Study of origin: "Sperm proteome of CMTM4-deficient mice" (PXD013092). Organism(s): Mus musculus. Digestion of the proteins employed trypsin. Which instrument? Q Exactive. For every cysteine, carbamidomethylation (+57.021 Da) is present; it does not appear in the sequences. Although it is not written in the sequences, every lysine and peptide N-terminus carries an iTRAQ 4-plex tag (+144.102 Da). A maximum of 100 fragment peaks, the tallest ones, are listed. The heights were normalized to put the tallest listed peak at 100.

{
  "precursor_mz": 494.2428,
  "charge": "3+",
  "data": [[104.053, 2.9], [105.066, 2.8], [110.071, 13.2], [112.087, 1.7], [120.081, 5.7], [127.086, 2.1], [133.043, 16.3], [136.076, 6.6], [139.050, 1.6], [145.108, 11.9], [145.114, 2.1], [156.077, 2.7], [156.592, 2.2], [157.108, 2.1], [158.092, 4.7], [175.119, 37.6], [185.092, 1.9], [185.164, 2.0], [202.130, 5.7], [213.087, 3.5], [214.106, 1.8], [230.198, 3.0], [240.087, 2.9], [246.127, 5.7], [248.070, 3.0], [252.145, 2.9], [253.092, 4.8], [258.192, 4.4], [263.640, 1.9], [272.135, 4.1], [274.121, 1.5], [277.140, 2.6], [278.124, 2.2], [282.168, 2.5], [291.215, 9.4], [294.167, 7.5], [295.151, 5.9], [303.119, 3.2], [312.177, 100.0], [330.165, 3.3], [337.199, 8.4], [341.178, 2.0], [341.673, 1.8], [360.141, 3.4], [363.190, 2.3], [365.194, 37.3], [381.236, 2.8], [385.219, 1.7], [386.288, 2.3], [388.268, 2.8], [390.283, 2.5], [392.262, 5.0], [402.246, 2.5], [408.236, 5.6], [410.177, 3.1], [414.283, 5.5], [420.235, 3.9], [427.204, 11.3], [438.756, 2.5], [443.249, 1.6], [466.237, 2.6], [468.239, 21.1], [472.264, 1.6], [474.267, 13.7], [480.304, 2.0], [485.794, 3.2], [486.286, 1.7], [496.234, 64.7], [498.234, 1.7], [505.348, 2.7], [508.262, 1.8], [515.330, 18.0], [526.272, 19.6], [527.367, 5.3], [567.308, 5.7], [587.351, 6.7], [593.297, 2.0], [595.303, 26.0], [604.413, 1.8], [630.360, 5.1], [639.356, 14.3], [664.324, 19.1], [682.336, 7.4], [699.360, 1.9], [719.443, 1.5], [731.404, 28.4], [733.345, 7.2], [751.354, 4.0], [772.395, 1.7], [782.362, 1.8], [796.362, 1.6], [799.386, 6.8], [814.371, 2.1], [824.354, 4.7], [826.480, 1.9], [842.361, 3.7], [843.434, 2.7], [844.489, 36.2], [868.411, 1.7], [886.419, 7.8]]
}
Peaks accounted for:
175.12  y1
312.18  y2
156.59  y2 2+
427.20  y3
214.11  y3 2+
526.27  y4
263.64  y4 2+
639.36  y5
799.39  y6
886.42  y7
202.13  b1
365.19  b2
496.23  b3
595.30  b4
682.34  b5
842.36  b6
157.11  y1-H2O
158.09  y1-NH3
294.17  y2-H2O
295.15  y2-NH3
410.18  y3-NH3
508.26  y4-H2O
782.36  y6-NH3
868.41  y7-H2O
664.32  b5-H2O
824.35  b6-H2O
337.20  a2
468.24  a3
567.31  a4
814.37  a6
246.13  internal CL-CO
248.07  internal SC
253.09  internal DH
274.12  internal CL
104.05  Imm-M
110.07  Imm-H
112.09  Imm-R-NH3
133.04  Imm-C(cam)
136.08  Imm-Y
145.11  tag ion
Putative IDs:
  GYMVSCLVDHR (near certain, 99%)
Formula: C60[13C]3H101N18[15N]O18S2
Calculated mass: 1479.7084 Da
Precursor error: -1.3 ppm
Intensity explained: 65%
Cleavages seen: 10 of 10
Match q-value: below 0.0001
From protein: Golgi apparatus protein 1 (Glg1, Q61543)
Position in protein: 194-204
Order not fixed by the main ion series: none